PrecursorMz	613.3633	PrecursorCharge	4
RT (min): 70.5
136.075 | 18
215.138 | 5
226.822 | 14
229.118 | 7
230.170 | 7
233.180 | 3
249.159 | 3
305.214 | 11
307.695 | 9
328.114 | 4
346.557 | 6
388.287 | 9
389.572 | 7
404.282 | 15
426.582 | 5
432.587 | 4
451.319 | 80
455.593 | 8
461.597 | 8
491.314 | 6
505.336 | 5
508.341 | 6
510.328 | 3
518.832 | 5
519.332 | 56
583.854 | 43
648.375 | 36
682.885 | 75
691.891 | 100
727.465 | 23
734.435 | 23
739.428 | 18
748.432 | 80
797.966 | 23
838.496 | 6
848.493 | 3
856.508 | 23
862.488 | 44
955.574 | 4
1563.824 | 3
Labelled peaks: 136.08 (immonium Y), 229.12 (int. VE), 305.21 (whole tag), 307.70 (y2 2+), 404.28 (b1), 451.32 (y1), 491.31 (b2), 510.33 (b4-H2O 2+), 519.33 (b4 2+), 583.85 (b5 2+), 648.38 (b6 2+), 682.89 (b7-H2O 2+), 691.89 (b7 2+), 727.47 (y3), 739.43 (b8-H2O 2+), 748.43 (b8 2+), 797.97 (b9 2+), 838.50 (y4-H2O), 856.51 (y4), 862.49 (b10 2+), 955.57 (y5)
Proposed sequence: [+304.2071]-VSNK[+304.2071]EESLVEIYK[+304.2071] (99%)
Mods: a TMTpro tag on the N-terminus, a TMTpro tag on K4 and a TMTpro tag on K13 | Mass error: -0.4 ppm | Share of listed intensity explained: 84% | Backbone bonds with an ion: 11 of 12 | From protein: DNA-directed RNA polymerase subunit beta (rpoB, Q6MJ09) | Protein's organism: Bdellovibrio bacteriovorus

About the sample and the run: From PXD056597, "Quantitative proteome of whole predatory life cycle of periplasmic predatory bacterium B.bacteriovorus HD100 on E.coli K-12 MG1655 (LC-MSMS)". Derived from Bdellovibrio bacteriovorus HD100. Conditions of this sample: strain: HD100 and K-12 MG1655; material: cell pellet; genotype: wild type; medium: Ca/HEPES buffer. Proteins were proteolysed with trypsin. The instrument was Orbitrap Fusion Lumos.